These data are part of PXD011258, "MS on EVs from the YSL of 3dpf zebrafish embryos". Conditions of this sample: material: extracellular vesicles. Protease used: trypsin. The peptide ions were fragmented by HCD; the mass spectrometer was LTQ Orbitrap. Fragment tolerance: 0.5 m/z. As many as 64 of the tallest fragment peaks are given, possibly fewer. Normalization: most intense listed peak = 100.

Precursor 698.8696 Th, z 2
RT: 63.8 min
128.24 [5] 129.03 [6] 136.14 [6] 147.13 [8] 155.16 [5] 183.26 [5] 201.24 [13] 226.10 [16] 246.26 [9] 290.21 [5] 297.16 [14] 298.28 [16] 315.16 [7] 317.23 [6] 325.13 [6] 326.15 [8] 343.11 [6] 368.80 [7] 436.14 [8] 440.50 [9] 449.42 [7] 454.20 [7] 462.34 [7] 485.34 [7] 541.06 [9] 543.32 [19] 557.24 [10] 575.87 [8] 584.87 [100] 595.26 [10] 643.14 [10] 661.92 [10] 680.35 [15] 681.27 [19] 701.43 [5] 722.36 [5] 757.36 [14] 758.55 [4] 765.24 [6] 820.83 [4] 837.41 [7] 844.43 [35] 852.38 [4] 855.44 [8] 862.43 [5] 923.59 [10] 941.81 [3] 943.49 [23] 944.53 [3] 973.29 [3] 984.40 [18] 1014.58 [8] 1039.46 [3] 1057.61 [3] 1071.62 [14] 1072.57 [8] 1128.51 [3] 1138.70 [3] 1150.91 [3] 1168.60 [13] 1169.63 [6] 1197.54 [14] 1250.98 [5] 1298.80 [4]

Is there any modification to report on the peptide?
No, none.

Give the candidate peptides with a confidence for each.
LDPGAVSDVPEAVK [very strong, 99%]

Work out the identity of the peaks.
147.13 y1 | 246.26 y2 | 317.23 y3 | 543.32 y5 | 757.36 y7 | 844.43 y8 | 943.49 y9 | 1014.58 y10 | 1071.62 y11 | 1168.60 y12 | 584.87 y12++ | 326.15 b3 | 454.20 b5 | 129.03 y1-H2O | 575.87 y12-H2O++ | 436.14 b5-H2O | 837.41 b9-NH3 | 201.24 a2 | 298.28 a3 | 758.55 y7 isotope | 944.53 y9 isotope | 1072.57 y11 isotope | 1169.63 y12 isotope

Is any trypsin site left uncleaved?
No, none.

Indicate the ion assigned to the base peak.
The annotation at m/z 584.87 is y12++, which stands for the last 12 residues (PGAVSDVPEAVK), charge 2+.

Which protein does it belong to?
Phosphatidylinositol 4-kinase alpha (pi4kaa, A0A8M3AWF4), residues 1604 to 1617; the same sequence is also encoded elsewhere (other genes: 1).

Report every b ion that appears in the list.
b3 and b5.